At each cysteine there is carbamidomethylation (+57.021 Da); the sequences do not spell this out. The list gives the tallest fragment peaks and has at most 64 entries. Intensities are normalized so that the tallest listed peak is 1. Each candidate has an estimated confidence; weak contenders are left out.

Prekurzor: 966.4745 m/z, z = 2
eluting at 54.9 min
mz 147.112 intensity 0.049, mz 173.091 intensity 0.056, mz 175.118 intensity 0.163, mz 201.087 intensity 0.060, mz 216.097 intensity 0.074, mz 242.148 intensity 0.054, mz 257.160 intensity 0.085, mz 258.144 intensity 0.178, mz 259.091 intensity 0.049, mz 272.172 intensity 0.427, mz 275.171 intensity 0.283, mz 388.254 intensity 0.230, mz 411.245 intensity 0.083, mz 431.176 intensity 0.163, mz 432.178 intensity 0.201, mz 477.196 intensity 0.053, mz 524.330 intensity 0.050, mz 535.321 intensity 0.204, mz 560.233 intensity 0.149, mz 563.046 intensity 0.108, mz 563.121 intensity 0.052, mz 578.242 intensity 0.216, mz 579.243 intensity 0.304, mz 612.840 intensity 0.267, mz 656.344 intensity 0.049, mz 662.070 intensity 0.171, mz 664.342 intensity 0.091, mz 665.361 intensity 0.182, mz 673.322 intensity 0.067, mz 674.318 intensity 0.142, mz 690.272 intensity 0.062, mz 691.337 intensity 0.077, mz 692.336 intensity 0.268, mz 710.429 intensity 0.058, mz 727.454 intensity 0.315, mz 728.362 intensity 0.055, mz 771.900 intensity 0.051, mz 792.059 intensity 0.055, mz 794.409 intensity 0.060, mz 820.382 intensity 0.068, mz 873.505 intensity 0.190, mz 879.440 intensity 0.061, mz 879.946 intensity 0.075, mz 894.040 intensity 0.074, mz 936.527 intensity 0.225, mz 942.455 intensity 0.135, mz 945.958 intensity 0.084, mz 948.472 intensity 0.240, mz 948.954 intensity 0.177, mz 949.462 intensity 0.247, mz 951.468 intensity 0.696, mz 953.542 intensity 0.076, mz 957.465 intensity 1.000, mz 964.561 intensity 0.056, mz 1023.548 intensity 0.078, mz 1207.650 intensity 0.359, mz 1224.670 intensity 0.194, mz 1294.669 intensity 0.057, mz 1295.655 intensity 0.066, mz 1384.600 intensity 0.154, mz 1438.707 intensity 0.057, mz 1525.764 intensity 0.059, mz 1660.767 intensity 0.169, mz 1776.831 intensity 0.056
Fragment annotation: 175.118 is y_1 +R, 272.172 is y_2 +P, 727.454 is y_6, 953.542 is y_8 +PE, 1224.670 is y_11 +PSS, 612.840 is y_11²⁺, 656.344 is y_12²⁺ +S, 771.900 is y_15²⁺ +SGS, 879.440 is y_17²⁺ +SQ, 477.196 is b_5, 1660.767 is b_17, 411.245 is y_3-NH3, 524.330 is y_4-NH3, 710.429 is y_6-NH3, 936.527 is y_8-NH3, 1023.548 is y_9-NH3, 1207.650 is y_11-NH3, 1294.669 is y_12-NH3, 1438.707 is y_14-NH3, 1525.764 is y_15-NH3, 690.272 is b_8-H2O, 957.465 is prec-H2O²⁺, 879.946 is y_17²⁺ M+1
Interpretation: SSSQSGSSPSSPESVLRPR
Confidence in the match: confident
Mods: none | Bonds covered: 9 of 18 | Residues whose order the peaks leave open: S3-Q4, G6-S7, P9-S11, P12-E13, S14-R17

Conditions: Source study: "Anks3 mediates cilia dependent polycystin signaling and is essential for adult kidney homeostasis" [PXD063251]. This sample is of Mus musculus origin. The sample: strain: Pkd1 flox/flox; Pax8rtTA; TetOCre; material: primary kidney cell culture; extract: anti-Anks3 immunoprecipitate, 75 kDa gel band. Digestion was done with trypsin. Run on Q Exactive Plus.